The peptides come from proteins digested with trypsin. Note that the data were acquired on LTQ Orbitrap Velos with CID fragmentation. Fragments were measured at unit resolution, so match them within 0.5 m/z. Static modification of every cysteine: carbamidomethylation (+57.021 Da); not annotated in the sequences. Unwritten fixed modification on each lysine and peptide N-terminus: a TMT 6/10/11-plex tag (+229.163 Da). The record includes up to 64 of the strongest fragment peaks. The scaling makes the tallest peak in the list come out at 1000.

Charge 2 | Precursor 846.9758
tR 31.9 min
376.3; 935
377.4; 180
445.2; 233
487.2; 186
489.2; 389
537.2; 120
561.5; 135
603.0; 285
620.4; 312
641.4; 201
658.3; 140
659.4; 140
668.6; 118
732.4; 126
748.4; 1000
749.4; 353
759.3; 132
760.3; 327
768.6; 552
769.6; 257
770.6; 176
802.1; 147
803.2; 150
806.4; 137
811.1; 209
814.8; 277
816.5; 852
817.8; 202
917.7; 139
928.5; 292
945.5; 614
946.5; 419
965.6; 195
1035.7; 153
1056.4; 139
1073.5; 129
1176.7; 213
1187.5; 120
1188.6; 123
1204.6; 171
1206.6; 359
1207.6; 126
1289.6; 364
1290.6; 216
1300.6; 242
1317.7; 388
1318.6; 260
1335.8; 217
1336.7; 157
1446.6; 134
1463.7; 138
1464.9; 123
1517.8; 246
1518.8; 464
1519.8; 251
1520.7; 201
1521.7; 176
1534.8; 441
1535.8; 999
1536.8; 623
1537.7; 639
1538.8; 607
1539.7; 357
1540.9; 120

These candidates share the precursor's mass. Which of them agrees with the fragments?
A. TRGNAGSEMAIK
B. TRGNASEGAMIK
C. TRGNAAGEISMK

Pick B, TRGNASEGAMIK. Matched fragment ions of the b and y series: 10 for A, 16 for B and 7 for C.

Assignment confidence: 99%
Annotated peaks:
748.4	y_5
376.3	y_1
816.5	b_6
945.5	b_7
946.5	b_7 isotope
489.2	y_2
1317.7	b_11
1206.6	y_10
749.4	y_5 isotope
620.4	y_3
928.5	b_7-17
603.0	b_10^2+
1318.6	b_11 isotope
1300.6	b_11-17
641.4	b_4-17
487.2	b_2
377.4	y_1 isotope
1204.6	b_10
1035.7	y_8
659.4	b_11^2+
658.3	b_4
1073.5	b_9
1207.6	y_10 isotope
1188.6	y_10-18
1187.5	b_10-17